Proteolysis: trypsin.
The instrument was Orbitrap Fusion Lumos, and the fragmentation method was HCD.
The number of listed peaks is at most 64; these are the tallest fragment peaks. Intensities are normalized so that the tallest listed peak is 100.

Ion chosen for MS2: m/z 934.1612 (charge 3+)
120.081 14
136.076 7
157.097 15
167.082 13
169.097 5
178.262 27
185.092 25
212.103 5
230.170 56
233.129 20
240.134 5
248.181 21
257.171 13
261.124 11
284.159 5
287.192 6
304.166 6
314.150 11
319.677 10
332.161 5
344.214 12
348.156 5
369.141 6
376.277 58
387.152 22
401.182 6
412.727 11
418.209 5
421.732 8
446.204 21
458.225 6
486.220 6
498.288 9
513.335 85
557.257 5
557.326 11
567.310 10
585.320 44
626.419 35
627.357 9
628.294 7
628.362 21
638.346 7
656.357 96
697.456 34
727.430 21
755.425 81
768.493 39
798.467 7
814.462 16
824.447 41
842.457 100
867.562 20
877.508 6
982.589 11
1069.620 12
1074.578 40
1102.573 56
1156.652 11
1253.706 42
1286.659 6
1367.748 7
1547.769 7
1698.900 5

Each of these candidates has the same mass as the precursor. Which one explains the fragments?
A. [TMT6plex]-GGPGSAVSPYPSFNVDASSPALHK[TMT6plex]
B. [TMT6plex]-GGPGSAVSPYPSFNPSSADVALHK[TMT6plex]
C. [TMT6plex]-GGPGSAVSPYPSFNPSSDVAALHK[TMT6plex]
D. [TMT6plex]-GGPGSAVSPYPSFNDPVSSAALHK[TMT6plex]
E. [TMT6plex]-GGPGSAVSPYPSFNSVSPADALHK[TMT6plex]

Answer: C
Counting the matched b and y ions gives 19 for A, 22 for B, 24 for C, 20 for D and 19 for E.

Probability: 99%
Annotation: 842.46: b8, 656.36: b6, 513.34: y2, 755.43: b7, 376.28: y1, 1102.57: b10, 230.17: tag ion, 585.32: b5, 1253.71: y10, 824.45: b8-H2O, 1074.58: a10, 768.49: y5, 626.42: y3, 697.46: y4, 185.09: internal-SP, 387.15: internal-PSSD, 727.43: a7, 446.20: internal-PSFN, 628.36: a6, 233.13: internal-PY-CO, 867.56: y6, 814.46: a8, 157.10: internal-SP-CO, 120.08: imm. F, 257.17: y2(2+), 167.08: internal-SP-H2O, 1069.62: y8, 344.21: b2, 261.12: internal-PY, 557.33: a5, 982.59: y7, 1156.65: y9, 314.15: internal-PSF-H2O, 567.31: b5-H2O, 498.29: b4, 627.36: y10(2+), 638.35: b6-H2O, 136.08: imm. Y, 1367.75: y11, 1547.77: b14, 1286.66: b12, 486.22: internal-PSSDV, 287.19: b1, 212.10: internal-NP, 332.16: internal-PSF, 557.26: internal-PSSDVA, 1698.90: y14, 348.16: internal-SPY, 284.16: internal-VSP